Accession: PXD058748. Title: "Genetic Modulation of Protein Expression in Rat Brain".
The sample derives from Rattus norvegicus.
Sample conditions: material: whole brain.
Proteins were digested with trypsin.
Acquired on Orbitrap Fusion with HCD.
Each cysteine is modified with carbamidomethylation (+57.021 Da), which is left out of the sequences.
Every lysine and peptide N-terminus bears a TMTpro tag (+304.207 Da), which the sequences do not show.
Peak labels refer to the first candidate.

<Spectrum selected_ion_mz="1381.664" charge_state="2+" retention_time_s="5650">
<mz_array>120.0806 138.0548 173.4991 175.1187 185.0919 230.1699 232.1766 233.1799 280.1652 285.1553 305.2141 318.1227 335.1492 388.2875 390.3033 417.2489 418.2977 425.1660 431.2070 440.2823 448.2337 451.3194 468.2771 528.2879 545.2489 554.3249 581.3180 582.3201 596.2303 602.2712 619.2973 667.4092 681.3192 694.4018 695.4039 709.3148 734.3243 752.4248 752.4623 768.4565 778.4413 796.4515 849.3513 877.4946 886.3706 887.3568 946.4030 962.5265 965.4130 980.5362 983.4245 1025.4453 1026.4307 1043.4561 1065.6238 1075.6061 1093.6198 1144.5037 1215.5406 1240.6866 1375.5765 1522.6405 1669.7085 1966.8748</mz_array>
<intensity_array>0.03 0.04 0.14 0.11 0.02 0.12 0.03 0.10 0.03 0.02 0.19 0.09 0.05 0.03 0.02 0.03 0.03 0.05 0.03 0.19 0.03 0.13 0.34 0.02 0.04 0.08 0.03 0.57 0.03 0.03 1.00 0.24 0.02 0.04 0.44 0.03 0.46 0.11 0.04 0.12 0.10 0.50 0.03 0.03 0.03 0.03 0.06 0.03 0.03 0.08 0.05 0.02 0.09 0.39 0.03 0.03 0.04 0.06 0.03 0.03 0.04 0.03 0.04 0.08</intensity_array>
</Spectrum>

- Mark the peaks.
  120.0806: imm(F), 175.1187: y(1), 185.0919: internal PS, 285.1553: internal GNL, 305.2141: intact tag, 318.1227: y(2)-NH3, 335.1492: y(2), 425.1660: internal PPDD, 431.2070: y(3)-NH3, 440.2823: a(1), 448.2337: y(3), 468.2771: b(1), 545.2489: y(4)-NH3, 554.3249: a(2), 582.3201: b(2), 596.2303: internal PPDDGN, 602.2712: y(5)-NH3, 619.2973: y(5), 667.4092: a(3), 695.4039: b(3), 734.3243: y(6), 768.4565: a(4), 778.4413: b(4)-H2O, 796.4515: b(4), 849.3513: y(7), 946.4030: y(8), 962.5265: b(6)-H2O, 980.5362: b(6), 1025.4453: y(9)-H2O, 1026.4307: y(9)-NH3, 1043.4561: y(9), 1065.6238: a(7), 1075.6061: b(7)-H2O, 1093.6198: b(7), 1144.5037: y(10), 1215.5406: y(11), 1240.6866: b(8), 1375.5765: y(12), 1522.6405: y(13), 1669.7085: y(14), 1966.8748: y(17)

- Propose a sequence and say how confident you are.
  YNLTPSIFFCATPPDDGNLCR
Confidence in the match: 99%
Other possibilities: none close

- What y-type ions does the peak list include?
  y1, y2, y3, y5, y6, y7, y8, y9, y10, y11, y12, y13, y14 and y17.

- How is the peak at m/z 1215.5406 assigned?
  The signal at m/z 1215.5406 corresponds to y(11), namely the last 11 residues (ATPPDDGNLCR), charge 1+.